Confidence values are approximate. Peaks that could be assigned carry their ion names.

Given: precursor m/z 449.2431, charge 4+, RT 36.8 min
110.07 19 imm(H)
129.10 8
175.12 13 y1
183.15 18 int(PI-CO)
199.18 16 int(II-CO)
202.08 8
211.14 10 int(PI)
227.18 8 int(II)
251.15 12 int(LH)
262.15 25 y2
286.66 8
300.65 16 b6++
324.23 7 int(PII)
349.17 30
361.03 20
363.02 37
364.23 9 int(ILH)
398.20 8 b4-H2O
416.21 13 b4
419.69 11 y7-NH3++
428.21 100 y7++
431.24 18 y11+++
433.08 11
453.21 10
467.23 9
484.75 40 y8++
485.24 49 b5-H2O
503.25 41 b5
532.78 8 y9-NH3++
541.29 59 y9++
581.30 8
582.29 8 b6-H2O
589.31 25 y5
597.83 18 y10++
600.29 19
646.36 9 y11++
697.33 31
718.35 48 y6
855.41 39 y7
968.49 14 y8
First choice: DKTASPIILHENNVSR
Match confidence: 99%
Molecular formula: C76H128N24O26
Error: +0.1 ppm
Backbone bonds with an ion: 10 of 15
From protein: Mediator of RNA polymerase II transcription subunit 1 (MED1, Q15648)
Position in protein: 234-249
Precursor neutral mass: 1792.943 Da

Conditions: Organism: Homo sapiens. Fragmentation was done with HCD.